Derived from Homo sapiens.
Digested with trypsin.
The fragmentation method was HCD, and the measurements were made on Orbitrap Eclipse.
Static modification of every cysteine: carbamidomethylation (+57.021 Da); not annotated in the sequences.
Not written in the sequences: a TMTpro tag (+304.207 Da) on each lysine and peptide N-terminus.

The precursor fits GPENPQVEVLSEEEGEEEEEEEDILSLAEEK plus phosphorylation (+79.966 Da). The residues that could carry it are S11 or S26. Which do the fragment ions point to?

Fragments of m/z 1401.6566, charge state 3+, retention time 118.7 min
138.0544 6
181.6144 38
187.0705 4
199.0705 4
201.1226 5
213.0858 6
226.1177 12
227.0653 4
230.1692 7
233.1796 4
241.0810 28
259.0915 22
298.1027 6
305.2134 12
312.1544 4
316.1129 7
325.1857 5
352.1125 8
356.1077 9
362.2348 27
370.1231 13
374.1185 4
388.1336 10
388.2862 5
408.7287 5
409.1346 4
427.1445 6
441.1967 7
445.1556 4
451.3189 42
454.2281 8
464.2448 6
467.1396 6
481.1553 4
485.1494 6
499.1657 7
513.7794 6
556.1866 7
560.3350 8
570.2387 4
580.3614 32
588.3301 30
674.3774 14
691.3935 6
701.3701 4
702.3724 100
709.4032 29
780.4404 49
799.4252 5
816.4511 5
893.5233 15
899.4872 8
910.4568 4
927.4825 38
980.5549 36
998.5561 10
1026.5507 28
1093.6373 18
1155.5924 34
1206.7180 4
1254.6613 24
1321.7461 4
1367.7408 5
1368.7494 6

Putting the modification on S11 matches y(6) at 980.5549, y(7) at 1093.6373 and y(8) at 1206.7180; putting it on S26 does not. With the modification at S11, the peptide reads GPENPQVEVLS(+79.97)EEEGEEEEEEEDILSLAEEK.

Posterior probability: 0.99
Assigned peaks:
* 187.0705 = int. EG
* 201.1226 = int. LS
* 226.1177 = int. PQ
* 241.0810 = int. EE-18
* 259.0915 = int. EE
* 298.1027 = int. EEG-18
* 305.2134 = cleaved tag
* 316.1129 = int. EEG
* 325.1857 = int. PQV
* 356.1077 = int. EED-18
* 362.2348 = b(1)
* 370.1231 = int. EEE-18
* 374.1185 = int. EED
* 388.1336 = int. EEE
* 445.1556 = int. EEEG
* 451.3189 = y(1)
* 454.2281 = int. PQVE
* 560.3350 = a(3)
* 580.3614 = y(2)
* 588.3301 = b(3)
* 674.3774 = a(4)
* 691.3935 = y(3)-18
* 702.3724 = b(4)
* 709.4032 = y(3)
* 780.4404 = y(4)
* 799.4252 = b(5)
* 893.5233 = y(5)
* 899.4872 = a(6)
* 910.4568 = b(6)-17
* 927.4825 = b(6)
* 980.5549 = y(6)
* 998.5561 = a(7)
* 1026.5507 = b(7)
* 1093.6373 = y(7)
* 1155.5924 = b(8)
* 1206.7180 = y(8)
* 1254.6613 = b(9)
* 1321.7461 = y(9)
* 1367.7408 = b(10)
* 1368.7494 = b(10) 13C